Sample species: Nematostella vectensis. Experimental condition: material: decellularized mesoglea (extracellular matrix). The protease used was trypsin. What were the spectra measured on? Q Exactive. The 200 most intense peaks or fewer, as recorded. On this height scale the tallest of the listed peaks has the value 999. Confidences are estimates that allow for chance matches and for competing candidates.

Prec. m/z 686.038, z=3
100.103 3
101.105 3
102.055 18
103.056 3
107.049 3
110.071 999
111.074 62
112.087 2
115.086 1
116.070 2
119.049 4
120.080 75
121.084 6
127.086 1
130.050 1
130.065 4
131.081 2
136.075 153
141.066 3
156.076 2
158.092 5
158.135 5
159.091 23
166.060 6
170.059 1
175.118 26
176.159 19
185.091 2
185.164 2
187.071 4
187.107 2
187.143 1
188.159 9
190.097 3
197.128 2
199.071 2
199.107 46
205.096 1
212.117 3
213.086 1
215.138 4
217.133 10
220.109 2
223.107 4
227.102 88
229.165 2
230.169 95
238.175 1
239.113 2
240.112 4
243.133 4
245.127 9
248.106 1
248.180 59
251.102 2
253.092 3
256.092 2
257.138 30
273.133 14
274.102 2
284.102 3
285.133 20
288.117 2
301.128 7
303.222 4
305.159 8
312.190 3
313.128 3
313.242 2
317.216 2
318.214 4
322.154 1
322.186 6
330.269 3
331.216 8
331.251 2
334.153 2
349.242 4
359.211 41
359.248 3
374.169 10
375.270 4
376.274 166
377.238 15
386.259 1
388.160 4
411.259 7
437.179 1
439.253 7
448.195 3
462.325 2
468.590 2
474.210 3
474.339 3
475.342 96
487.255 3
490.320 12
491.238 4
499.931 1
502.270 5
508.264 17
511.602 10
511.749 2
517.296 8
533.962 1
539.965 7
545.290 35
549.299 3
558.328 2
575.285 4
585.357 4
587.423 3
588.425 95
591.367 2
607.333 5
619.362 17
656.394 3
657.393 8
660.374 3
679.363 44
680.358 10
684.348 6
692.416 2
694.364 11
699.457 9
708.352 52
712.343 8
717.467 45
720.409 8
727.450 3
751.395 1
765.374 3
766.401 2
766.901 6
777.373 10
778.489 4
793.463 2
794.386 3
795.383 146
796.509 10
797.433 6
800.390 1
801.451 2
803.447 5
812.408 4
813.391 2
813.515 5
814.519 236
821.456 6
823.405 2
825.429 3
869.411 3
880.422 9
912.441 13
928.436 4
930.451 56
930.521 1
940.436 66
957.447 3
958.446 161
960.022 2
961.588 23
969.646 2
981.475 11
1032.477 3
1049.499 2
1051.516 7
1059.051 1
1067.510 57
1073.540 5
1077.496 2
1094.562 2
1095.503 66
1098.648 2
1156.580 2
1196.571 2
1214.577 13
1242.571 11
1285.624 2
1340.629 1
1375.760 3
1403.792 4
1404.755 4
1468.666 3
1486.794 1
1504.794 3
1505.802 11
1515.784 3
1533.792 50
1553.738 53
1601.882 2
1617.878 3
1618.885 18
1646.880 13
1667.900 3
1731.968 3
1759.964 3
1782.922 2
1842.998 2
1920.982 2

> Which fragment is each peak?
376.274 y(1)
475.342 y(2)
238.175 y(2)^2
588.425 y(3)
717.467 y(4)
814.519 y(5)
961.588 y(6)
1098.648 y(7)
359.211 b(1)
545.290 b(2)
708.352 b(3)
795.383 b(4)
958.446 b(5)
1095.503 b(6)
1242.571 b(7)
1468.666 b(9)
359.248 y(1)-NH3
699.457 y(4)-H2O
796.509 y(5)-H2O
777.373 b(4)-H2O
940.436 b(5)-H2O
1077.496 b(6)-H2O
331.216 a(1)
517.296 a(2)
930.451 a(5)
1067.510 a(6)
1214.577 a(7)
199.107 int(PE-CO)
215.138 int(EL-CO)
217.133 int(FP-CO)
223.107 int(YS-CO)
227.102 int(PE)
243.133 int(EL)
245.127 int(FP)
251.102 int(YS)
257.138 int(HF-CO)
273.133 int(YH-CO)
285.133 int(HF)
301.128 int(YH)
374.169 int(FPE)
388.160 int(SYH)
437.179 int(WYS)
439.253 int(PELV)
448.195 int(YHF)
487.255 int(FPEL)
102.055 imm E
110.071 imm H
120.080 imm F
136.075 imm Y
159.091 imm W
230.169 cleaved tag
111.074 imm H 13C
121.084 imm F 13C

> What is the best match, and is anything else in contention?
[+229.1629]-EWYSYHFPELVK[+229.1629]
Conf.: firm
Alternatives: none close

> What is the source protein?
Nucleolar protein 56 (NEMVEDRAFT_v1g170437, A7SGM6), residues 192 to 203.